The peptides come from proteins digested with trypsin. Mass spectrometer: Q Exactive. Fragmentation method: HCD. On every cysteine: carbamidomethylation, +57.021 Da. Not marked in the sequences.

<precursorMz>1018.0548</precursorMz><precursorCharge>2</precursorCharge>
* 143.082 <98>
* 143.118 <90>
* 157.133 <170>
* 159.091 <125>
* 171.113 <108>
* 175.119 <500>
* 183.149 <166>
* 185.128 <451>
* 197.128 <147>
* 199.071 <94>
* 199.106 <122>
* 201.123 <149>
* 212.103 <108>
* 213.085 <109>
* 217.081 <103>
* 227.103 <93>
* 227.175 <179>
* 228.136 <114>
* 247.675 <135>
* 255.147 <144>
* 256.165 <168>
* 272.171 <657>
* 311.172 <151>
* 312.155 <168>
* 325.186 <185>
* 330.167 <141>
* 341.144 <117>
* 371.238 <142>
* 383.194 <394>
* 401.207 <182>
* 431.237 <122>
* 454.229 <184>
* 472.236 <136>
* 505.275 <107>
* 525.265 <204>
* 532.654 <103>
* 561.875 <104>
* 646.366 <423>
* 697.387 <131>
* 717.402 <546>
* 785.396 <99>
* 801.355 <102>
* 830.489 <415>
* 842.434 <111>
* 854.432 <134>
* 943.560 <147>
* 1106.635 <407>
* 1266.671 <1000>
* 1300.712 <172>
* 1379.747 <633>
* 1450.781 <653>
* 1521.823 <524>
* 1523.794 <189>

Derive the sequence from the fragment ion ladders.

Taking the precursor at m/z 1018.0548 with its charge of 2+, we get a neutral mass of 2034.095 Da.

y-ion series, C-terminus onward, starting at 19.018 (water plus a proton):
y1 175.119: +156.101 = R
y2 272.171: +97.052 = P
y3 371.238: +99.067 = V
y5 646.366: +275.128 = tentatively F + Q, or K + M(+15.99), order unknown
y6 717.402: +71.036 = A
y7 830.489: +113.087 = L/I
y8 943.560: +113.071 = L/I
y9 1106.635: +163.075 = Y
y10 1266.671: +160.036 = C(+57.02)
y11 1379.747: +113.076 = L/I
y12 1450.781: +71.034 = A
y13 1521.823: +71.042 = A
MH+ - last y ion: 513.28 = residues left unassigned

b series, read from the N-terminus, starting from a proton (1.007):
b2 185.128: +184.121 = tentatively A + L/I, order unknown
b4 401.207: +216.079 = tentatively D + T, or E + S, order unknown

Given the precursor mass, the b ion at 401.207 and the y ion at 1521.823 break bonds that are 113.08 apart: L/I

Combined: [gap 184.121][gap 216.079]LAALCYLLA[gap 275.128]VPR. These steps give only the mass of each gap. Mass does not tell L from I, so L stands for either.

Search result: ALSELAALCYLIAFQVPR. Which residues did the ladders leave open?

- AL: calculated 184.121, observed 184.121
- SE: calculated 216.075, observed 216.079
- FQ: calculated 275.127, observed 275.128
Whole peptide: calculated 2034.097 Da, measured 2034.095.

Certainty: 0.99
Assignments:
int(AA): 143.082
a2: 157.133
y1: 175.119
b2: 185.128
int(VP): 197.128
int(SE-H2O): 199.071
int(LS): 201.123
int(SE): 217.081
int(LI): 227.175
int(QV): 228.136
y2-NH3: 255.147
int(LAA): 256.165
y2: 272.171
int(LSE-H2O): 312.155
int(QVP): 325.186
int(LSE): 330.167
y3: 371.238
b4-H2O: 383.194
b4: 401.207
y5: 646.366
y6: 717.402
y7: 830.489
y8: 943.560
y9: 1106.635
y10: 1266.671
b12-H2O: 1300.712
y11: 1379.747
y12: 1450.781
y13: 1521.823